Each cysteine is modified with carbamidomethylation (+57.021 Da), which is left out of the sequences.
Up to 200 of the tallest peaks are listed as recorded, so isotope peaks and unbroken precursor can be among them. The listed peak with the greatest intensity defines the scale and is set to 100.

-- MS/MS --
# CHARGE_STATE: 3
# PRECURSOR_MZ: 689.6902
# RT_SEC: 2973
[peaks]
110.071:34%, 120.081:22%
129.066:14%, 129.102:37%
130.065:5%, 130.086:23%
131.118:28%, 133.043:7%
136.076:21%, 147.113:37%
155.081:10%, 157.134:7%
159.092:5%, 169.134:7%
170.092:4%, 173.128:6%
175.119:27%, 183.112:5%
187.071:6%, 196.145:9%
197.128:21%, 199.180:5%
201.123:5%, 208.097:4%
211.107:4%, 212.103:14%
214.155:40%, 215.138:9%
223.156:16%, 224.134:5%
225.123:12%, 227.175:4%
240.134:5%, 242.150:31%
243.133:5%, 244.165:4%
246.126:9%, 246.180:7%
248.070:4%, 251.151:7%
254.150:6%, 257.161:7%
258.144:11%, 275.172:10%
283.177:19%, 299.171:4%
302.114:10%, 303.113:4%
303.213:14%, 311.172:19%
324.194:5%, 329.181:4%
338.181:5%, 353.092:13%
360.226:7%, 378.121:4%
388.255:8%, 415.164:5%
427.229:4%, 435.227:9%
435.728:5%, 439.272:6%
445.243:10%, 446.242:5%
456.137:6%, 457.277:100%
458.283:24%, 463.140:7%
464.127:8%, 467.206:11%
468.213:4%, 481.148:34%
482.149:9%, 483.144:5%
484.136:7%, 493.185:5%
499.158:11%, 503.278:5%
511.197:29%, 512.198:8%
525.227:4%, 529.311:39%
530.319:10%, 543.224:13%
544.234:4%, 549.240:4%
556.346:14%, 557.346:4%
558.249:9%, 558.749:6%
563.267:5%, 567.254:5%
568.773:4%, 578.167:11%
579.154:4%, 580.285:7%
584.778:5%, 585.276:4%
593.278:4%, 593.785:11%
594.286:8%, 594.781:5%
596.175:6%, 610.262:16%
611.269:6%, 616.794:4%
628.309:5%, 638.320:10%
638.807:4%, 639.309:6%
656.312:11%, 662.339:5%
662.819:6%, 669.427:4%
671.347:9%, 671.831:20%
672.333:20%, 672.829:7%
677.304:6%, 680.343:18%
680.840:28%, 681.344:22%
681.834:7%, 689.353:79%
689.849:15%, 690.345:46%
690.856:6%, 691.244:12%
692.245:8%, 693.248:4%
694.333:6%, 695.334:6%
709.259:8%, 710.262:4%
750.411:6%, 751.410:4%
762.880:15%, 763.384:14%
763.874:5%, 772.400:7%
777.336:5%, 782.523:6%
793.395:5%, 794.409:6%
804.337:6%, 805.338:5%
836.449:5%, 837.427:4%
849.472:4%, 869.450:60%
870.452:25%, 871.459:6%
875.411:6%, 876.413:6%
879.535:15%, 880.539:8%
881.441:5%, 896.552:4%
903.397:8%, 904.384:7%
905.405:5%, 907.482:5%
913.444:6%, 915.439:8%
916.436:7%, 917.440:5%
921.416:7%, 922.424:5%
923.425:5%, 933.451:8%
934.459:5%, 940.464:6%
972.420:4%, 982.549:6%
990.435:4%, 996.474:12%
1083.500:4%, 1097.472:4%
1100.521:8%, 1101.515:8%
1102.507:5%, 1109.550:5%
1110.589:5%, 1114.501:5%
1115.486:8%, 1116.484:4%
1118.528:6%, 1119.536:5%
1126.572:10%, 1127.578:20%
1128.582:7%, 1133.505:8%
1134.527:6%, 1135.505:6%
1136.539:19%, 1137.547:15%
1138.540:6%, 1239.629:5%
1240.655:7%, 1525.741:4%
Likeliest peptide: LQTSLPGMEQLPGADPEKR - 0.90
PTMs: none
Calculated monoisotopic mass: 2066.0466 Da
Matched intensity: 15%
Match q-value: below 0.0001
Neutral mass: 2066.049 Da
Order not shown by the fragments: L1-Q2, T3-L5, P6-M8, Q10-L11, G13-D15, P16-E17
Annotated peaks: 175.119 (y1) | 214.155 (a2) | 225.123 (b2-NH3) | 242.150 (b2) | 303.213 (y2) | 435.227 (y8^2) | 435.728 (y8^2 M+1) | 529.311 (y4) | 530.319 (y4 M+1) | 762.880 (y14^2) | 763.384 (y14^2 M+1) | 772.400 (y7) | 869.450 (y8) | 870.452 (y8 M+1) | 871.459 (y8 M+2) | 1110.589 (y10) | 1239.629 (y11)

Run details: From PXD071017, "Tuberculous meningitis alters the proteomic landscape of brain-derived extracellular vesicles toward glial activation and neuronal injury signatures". Source organism: Oryctolagus cuniculus. The sample: material: brain-derived extracellular vesicles. Cleavage enzyme: trypsin. Instrument: Orbitrap Exploris 240.